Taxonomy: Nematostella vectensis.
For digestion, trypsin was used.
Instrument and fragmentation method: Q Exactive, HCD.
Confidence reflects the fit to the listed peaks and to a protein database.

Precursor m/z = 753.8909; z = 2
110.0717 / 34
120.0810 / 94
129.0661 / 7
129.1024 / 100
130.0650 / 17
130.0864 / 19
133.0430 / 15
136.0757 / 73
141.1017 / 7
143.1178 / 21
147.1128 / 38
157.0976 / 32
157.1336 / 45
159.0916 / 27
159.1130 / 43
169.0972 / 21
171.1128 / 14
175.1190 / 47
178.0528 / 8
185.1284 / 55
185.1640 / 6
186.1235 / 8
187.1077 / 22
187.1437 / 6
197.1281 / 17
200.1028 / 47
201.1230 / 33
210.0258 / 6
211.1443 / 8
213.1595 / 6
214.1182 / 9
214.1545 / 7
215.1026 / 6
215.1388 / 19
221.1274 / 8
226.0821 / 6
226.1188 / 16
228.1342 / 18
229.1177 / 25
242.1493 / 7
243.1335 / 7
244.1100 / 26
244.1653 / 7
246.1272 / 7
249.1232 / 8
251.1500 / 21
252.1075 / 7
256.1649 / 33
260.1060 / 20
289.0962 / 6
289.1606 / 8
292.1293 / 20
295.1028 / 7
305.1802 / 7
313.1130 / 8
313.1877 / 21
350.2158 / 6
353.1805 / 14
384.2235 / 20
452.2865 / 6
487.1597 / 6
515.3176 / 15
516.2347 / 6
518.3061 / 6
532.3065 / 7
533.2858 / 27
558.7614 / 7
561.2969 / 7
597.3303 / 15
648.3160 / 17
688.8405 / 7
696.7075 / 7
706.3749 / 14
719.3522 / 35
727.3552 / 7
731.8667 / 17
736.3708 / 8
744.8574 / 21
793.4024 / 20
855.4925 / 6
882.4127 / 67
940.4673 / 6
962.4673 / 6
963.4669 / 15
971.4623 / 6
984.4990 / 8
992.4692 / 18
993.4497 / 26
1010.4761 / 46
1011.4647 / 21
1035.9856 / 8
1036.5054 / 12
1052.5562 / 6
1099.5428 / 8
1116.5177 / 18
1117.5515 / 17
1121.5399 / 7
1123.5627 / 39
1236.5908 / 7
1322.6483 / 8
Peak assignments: y1 +R (175.1190); y2 +N (289.1606); y4 +ML (533.2858); y5 +D (648.3160); y6 +A (719.3522); y7 +Y (882.4127); y8 +Q (1010.4761); y9 +L (1123.5627); y11 +AQ (1322.6483); b2 +AI (185.1284); b3 +A (256.1649); b4 +Q (384.2235); y8-H2O (992.4692); y8-NH3 (993.4497); a2 (157.1336); int(IAQ) (313.1877); Y immonium (136.0757)
Rank 1: AIAQLQYADMLNR (confidence 99%)
Calculated mass: 1505.7660 Da
Intensity explained: 32%
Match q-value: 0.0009
Taxon: Nematostella vectensis
Observed mass: 1505.767 Da
Termini: one end was not made by the enzyme
Stretches of unproven order: A1-I2, M10-L11